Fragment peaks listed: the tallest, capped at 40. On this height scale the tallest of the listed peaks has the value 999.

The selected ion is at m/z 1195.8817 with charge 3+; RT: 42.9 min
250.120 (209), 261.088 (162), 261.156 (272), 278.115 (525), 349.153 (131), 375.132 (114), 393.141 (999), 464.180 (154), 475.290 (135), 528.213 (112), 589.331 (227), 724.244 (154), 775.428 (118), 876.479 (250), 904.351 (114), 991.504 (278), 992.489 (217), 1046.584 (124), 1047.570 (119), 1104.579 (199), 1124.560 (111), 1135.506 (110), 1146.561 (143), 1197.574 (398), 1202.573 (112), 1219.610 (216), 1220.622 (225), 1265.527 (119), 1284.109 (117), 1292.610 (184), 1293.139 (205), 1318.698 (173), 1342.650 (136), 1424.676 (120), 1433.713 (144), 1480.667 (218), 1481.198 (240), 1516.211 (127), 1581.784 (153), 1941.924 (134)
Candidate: YNDYANYVYETLHNNMFDVDLDTSVNTLNK
Certainty: fairly high, 90%
PTMs: none; Molecular formula: C158H229N39O55S; Monoisotopic mass: 3584.6042 Da; Share of listed intensity explained: 59%; Bonds covered: 13 of 29; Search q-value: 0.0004; Observed mass: 3584.623 Da; Order not shown by the fragments: Y1-N2, Y4-Y7, V8-F17, S24-V25, T27-L28, N29-K30
Fragment assignments:
250.120 209 a2
261.088 162 b2-NH3
261.156 272 y2
278.115 525 b2
349.153 131 internal YAN
375.132 114 b3-H2O
393.141 999 b3
464.180 154 internal NDYA
475.290 135 y4
528.213 112 unassigned
589.331 227 y5
724.244 154 unassigned
775.428 118 y7
876.479 250 y8
904.351 114 b7
991.504 278 y9
992.489 217 unassigned
1046.584 124 unassigned
1047.570 119 unassigned
1104.579 199 y10
1124.560 111 unassigned
1135.506 110 unassigned
1146.561 143 unassigned
1197.574 398 unassigned
1202.573 112 y11-NH3
1219.610 216 y11
1220.622 225 y11 isotope
1265.527 119 unassigned
1284.109 117 unassigned
1292.610 184 unassigned
1293.139 205 unassigned
1318.698 173 y12
1342.650 136 unassigned
1424.676 120 unassigned
1433.713 144 y13
1480.667 218 unassigned
1481.198 240 unassigned
1516.211 127 unassigned
1581.784 153 unassigned
1941.924 134 unassigned

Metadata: Recorded for this sample: organism: Plasmodium falciparum; strain: NF54; extract: streptavidin pull-down of biotinylated proteins; method: nanoLC-MS/MS Orbitrap Exploris 480 DDA positive mode. The peptides come from proteins digested with trypsin. Fragmentation by HCD.